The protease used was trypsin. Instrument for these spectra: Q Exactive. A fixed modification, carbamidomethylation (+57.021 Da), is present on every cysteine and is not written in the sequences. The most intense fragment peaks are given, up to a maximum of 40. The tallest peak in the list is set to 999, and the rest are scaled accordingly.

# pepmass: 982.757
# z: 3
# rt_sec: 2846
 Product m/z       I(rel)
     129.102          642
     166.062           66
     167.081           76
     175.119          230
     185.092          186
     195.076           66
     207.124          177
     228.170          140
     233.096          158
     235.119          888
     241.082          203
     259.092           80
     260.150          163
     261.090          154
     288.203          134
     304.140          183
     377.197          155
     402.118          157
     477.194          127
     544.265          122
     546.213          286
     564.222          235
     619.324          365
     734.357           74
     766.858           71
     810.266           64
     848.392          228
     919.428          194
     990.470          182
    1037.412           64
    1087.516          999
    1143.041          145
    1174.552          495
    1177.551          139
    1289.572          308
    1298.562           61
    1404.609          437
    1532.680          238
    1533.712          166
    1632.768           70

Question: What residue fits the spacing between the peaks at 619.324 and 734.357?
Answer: That is a gap of 115.033, so it matches aspartate (D) (residue mass 115.027).

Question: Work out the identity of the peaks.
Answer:
1087.516 y10
235.119 internal-PH
1174.552 y11
1404.609 y13
619.324 y5
1289.572 y12
564.222 b5-H3PO4
175.119 y1
848.392 y7
919.428 y8
185.092 internal-PS
990.470 y9
207.124 internal-PH-CO
233.096 a2
402.118 internal-PHS(ph)
377.197 y3
261.090 b2
1143.041 y22++
228.170 internal-VK
1177.551 y23-H3PO4++
477.194 b4-H2O
544.265 y10++
167.081 internal-PS-H2O
734.357 y6
766.858 y14++

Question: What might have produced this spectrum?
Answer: EMPHS(ph)PSGPESVVKDDSPAANDLEMAR
Reliability: probable, 95%

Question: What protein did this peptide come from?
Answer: Sp110 nuclear body protein (Sp110, Q8BVK9), residues 210 to 236.

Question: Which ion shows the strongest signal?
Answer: The peak at m/z 1087.516 comes from y10, that is, the last 10 residues (PAANDLEMAR), charge 1+.